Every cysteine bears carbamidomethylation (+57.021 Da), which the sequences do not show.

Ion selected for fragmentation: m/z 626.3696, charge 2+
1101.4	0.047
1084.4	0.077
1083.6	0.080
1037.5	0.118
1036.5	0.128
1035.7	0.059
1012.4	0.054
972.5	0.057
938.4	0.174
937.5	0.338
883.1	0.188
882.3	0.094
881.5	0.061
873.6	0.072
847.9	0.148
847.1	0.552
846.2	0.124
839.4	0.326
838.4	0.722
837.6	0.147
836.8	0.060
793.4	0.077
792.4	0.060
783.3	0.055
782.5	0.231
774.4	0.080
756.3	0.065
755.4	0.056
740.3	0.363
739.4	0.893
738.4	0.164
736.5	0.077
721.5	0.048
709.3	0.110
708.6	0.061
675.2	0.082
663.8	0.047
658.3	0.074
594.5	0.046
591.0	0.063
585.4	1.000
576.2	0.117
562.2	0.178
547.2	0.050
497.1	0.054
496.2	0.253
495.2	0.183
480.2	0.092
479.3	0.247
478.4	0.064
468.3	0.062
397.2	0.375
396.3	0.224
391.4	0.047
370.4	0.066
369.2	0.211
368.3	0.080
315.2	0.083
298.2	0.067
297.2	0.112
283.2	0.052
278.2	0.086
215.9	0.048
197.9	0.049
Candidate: QSVVVLM(ox)GSLAK(+4) (99%)
Mods: oxidation on M7 and a SILAC label on K12; Precursor error: +3.2 ppm; Intensity explained: 49%; Taxon: Homo sapiens
Annotated peaks: 197.9 is b2-H2O | 215.9 is b2 | 297.2 is b3-H2O | 315.2 is b3 | 397.2 is b4-NH3 | 479.3 is y5 | 480.2 is y5 isotope | 495.2 is b5-H2O | 496.2 is b5-NH3 | 497.1 is b5-NH3 isotope | 562.2 is y11^2 | 721.5 is y7-H2O | 739.4 is y7 | 740.3 is y7 isotope | 755.4 is b7-H2O | 756.3 is b7-NH3 | 838.4 is y8 | 839.4 is y8 isotope | 937.5 is y9 | 938.4 is y9 isotope | 1012.4 is b10-H2O | 1036.5 is y10 | 1083.6 is b11-H2O

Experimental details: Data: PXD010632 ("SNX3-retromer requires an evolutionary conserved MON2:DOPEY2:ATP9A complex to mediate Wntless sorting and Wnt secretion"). Source organism: Homo sapiens. Recorded for this sample: strain: RPE-1; material: cell lysate; extract: GFP nanotrap immunoprecipitation; silac channels: GFP (light), GFP-SNX3 (medium), GFP-SNX12 (heavy). The sample was digested using trypsin. Run on LTQ Orbitrap Velos, fragmented with CID. The fragment scans are low resolution (about ±0.5 m/z).